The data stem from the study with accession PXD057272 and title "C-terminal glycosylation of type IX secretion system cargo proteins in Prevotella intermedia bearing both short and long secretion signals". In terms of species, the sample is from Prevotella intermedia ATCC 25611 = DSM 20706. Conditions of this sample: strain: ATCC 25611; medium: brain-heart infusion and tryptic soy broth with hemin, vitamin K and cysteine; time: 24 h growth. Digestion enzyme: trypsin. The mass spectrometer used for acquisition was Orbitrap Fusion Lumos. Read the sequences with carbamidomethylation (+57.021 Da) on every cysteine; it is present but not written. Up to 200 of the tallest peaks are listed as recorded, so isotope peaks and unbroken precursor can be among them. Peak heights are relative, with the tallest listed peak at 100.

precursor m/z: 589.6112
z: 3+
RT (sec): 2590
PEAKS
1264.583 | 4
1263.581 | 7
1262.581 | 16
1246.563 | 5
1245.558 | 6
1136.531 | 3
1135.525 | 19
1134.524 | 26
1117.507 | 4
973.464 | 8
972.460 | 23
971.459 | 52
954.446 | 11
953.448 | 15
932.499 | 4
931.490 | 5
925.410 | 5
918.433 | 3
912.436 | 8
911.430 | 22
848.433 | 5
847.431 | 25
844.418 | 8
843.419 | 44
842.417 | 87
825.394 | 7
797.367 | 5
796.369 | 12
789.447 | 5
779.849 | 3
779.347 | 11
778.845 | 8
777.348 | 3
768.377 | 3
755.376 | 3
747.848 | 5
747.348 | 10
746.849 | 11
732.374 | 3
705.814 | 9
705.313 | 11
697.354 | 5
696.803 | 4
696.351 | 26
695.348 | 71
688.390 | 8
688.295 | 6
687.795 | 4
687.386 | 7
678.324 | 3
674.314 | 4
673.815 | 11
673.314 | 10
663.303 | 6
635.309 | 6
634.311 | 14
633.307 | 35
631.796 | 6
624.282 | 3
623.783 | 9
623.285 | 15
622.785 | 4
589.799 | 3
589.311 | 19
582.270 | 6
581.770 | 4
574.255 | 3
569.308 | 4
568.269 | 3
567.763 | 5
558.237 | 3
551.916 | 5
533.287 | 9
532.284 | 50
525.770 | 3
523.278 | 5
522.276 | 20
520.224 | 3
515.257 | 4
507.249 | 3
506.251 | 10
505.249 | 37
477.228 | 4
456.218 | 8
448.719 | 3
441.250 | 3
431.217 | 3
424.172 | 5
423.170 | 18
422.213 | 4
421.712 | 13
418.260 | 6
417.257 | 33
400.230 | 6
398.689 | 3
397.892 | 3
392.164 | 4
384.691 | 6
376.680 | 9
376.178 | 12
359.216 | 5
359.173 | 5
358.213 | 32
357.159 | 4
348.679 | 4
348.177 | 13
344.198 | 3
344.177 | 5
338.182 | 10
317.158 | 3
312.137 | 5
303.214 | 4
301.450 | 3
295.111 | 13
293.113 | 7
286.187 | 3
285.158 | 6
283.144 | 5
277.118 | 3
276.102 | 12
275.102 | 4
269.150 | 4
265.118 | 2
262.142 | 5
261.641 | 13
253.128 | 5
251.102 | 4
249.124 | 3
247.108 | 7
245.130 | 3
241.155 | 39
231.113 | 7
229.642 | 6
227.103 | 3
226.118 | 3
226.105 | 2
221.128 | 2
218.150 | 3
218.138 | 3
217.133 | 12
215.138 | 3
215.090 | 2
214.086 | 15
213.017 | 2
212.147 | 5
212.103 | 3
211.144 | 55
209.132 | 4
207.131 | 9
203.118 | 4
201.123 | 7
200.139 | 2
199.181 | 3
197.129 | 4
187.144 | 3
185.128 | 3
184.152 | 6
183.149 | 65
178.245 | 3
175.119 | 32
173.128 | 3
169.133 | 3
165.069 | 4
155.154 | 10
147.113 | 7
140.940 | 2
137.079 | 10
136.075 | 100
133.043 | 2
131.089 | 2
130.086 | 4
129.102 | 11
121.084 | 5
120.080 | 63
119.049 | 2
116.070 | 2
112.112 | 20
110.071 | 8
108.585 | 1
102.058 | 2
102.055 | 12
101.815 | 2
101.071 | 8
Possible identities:
1. (+26)-LAFM(ox)QYEFYDNKR, 90%
Modified residues: an acetaldehyde adduct on the N-terminus and oxidation on M4
Calculated monoisotopic mass: 1765.8134 Da
Explained intensity: 71%
Backbone bonds with an ion: 11 of 12
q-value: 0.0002
Observed mass: 1765.812 Da
Residues whose order the peaks leave open: L1-A2
Annotation: imm Q = 101.071 | imm E = 102.055 | a1+ = 112.112 | imm F = 120.080 | imm F 13C = 121.084 | imm Y = 136.075 | imm Y 13C = 137.079 | y1+ = 175.119 | a2+ = 183.149 | a2+ 13C = 184.152 | y3++ = 209.132 | b2+ = 211.144 | b2+ 13C = 212.147 | int EF-CO = 249.124 | int YE-CO = 265.118 | int YE-H2O = 275.102 | int M(ox)Q = 276.102 | int EF = 277.118 | y2-NH3+ = 286.187 | int YE = 293.113 | int FM(ox) = 295.111 | y2+ = 303.214 | y5++ = 348.177 | y5++ 13C = 348.679 | b3+ = 358.213 | b3+ 13C = 359.216 | y3-NH3+ = 400.230 | y3+ = 417.257 | y3+ 13C = 418.260 | y6++ = 421.712 | y6++ 13C = 422.213 | int FM(ox)Q = 423.170 | int FM(ox)Q 13C = 424.172 | b4-CH4SO+ = 441.250 | y7-H2O++ = 477.228 | b4+ = 505.249 | b4+ 13C = 506.251 | y4-NH3+ = 515.257 | y4+ = 532.284 | y4+ 13C = 533.287 | y8++ = 567.763 | y8++ 13C = 568.269 | b5-CH4SO+ = 569.308 | y9-H2O++ = 622.785 | y9-NH3++ = 623.285 | y9-NH3++ 13C = 623.783 | y9-NH3++ 13C2 = 624.282 | y9++ = 631.796 | b5+ = 633.307 | b5+ 13C = 634.311 | b5+ 13C2 = 635.309 | y10-CH4SO++ = 673.314 | y10-CH4SO++ 13C = 673.815 | y10-CH4SO++ 13C2 = 674.314 | y5-NH3+ = 678.324 | y5+ = 695.348 | y5+ 13C = 696.351 | y10-NH3++ = 696.803 | y5+ 13C2 = 697.354 | y10++ = 705.313 | y10++ 13C = 705.814 | b6-CH4SO+ = 732.374 | y11-CH4SO++ = 746.849 | y11-CH4SO++ 13C = 747.348 | y11-CH4SO++ 13C2 = 747.848 | a6+ = 768.377 | y11++ = 778.845 | b6-NH3+ = 779.347 | b6+ = 796.369 | b6+ 13C = 797.367 | y6-NH3+ = 825.394 | y6+ = 842.417 | y6+ 13C = 843.419 | y6+ 13C2 = 844.418 | b7+ = 925.410 | y7-H2O+ = 953.448 | y7-H2O+ 13C = 954.446 | y7+ = 971.459 | y7+ 13C = 972.460 | y7+ 13C2 = 973.464 | y8+ = 1134.524 | y8+ 13C = 1135.525 | y8+ 13C2 = 1136.531 | y9-NH3+ = 1245.558 | y9-NH3+ 13C = 1246.563 | y9+ = 1262.581 | y9+ 13C = 1263.581 | y9+ 13C2 = 1264.583